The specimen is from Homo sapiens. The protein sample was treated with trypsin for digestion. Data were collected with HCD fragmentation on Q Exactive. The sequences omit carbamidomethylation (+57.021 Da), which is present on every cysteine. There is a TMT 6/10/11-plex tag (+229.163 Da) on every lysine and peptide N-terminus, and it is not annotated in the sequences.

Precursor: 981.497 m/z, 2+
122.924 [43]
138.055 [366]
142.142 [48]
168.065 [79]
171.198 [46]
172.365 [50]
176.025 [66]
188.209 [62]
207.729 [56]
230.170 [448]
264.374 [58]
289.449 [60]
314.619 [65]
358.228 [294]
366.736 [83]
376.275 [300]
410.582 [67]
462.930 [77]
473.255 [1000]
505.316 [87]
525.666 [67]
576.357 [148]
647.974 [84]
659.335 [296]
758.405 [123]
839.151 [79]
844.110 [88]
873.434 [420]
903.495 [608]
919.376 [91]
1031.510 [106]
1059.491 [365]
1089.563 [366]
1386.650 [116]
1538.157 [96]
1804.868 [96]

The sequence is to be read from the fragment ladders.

Precursor m/z = 981.497, charge = 2+, neutral mass = 1960.979 Da.

Reading the y ions from the C-terminus, with water plus a proton (19.018) as the start:
y1 376.275: +357.257 = K(+229.16)
y2 505.316: +129.041 = E
y3 576.357: +71.041 = A
y 903.495: +327.138 = an unread stretch
y 1089.563: +186.068 = a gap that may be W, or A + D, or E + G (this step gives no order)
The whole peptide (MH+) lies 872.42 above the last y ion, matching an unread stretch

Here is the b series, read from the N-terminus and starting from a proton (1.007):
b1 358.228: +357.221 = Q with the terminal +229.16
b2 473.255: +115.027 = D
b3 659.335: +186.080 = W
b4 758.405: +99.070 = V
b5 873.434: +115.029 = D
b7 1059.491: +186.057 = a gap that may be A + D, or E + G (this step gives no order)
b 1386.650: +327.159 = an unread stretch
The last b ion falls 557.33 short of MH+ minus water, which corresponds to an unread stretch

What the steps support is QDWVD<gap 186.057><gap 327.159>AEK; they leave the rest open.

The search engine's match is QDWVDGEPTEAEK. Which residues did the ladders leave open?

The gap of 186.057 is GE, calculated 186.064.
The gap of 327.159 is PTE, calculated 327.143.
The whole peptide comes to 1960.978 Da, against 1960.979 measured.

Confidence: very strong
Marked peaks: 376.275 (y1); 505.316 (y2); 576.357 (y3); 903.495 (y6); 1089.563 (y8); 358.228 (b1); 473.255 (b2); 659.335 (b3); 758.405 (b4); 873.434 (b5); 1059.491 (b7); 1386.650 (b10); 230.170 (cleaved tag)